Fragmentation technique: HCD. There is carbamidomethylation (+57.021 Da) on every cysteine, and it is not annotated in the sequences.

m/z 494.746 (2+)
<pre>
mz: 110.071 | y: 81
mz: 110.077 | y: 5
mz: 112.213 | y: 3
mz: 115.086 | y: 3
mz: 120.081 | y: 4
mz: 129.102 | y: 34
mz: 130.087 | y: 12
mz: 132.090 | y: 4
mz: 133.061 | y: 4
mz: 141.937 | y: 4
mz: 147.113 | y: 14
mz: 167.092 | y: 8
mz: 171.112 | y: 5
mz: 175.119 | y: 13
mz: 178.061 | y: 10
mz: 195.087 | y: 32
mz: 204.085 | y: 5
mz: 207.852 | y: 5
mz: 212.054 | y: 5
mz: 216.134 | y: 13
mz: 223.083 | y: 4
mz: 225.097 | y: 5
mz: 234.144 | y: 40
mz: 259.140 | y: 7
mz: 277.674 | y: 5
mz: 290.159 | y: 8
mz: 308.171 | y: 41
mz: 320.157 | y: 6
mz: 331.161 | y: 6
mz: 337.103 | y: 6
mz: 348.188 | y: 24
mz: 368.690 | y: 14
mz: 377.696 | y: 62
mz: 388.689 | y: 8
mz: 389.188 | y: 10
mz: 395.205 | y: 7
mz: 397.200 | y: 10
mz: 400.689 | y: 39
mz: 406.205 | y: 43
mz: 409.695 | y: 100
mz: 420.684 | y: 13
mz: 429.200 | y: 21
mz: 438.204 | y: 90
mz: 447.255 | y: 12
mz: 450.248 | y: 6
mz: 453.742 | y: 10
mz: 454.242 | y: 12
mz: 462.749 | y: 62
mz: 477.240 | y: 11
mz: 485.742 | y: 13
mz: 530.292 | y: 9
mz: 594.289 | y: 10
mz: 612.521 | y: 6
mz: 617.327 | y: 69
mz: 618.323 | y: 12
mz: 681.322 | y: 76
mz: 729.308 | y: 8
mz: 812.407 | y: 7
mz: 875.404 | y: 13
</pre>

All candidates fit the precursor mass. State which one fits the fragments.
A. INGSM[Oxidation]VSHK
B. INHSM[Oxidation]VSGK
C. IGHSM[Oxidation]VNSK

Option C.

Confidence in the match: 99%
Fragment matches:
147.11,y(1) +K
234.14,y(2) +S
348.19,y(3) +N
447.26,y(4) +V
594.29,y(5) +M[Oxidation]
681.32,y(6) +S
409.70,y(7)++ +H
875.40,y(8) +G
438.20,y(8)++
171.11,b(2) +IG
308.17,b(3) +H
395.21,b(4) +S
129.10,y(1)-H2O
130.09,y(1)-NH3
216.13,y(2)-H2O
331.16,y(3)-NH3
530.29,y(5)-CH4SO
617.33,y(6)-CH4SO
377.70,y(7)-CH4SO++
400.69,y(7)-H2O++
406.21,y(8)-CH4SO++
429.20,y(8)-H2O++
290.16,b(3)-H2O
462.75,parent-CH4SO++
485.74,parent-H2O++
167.09,internal GH-CO
195.09,internal GH
225.10,internal HS
110.07,Imm-H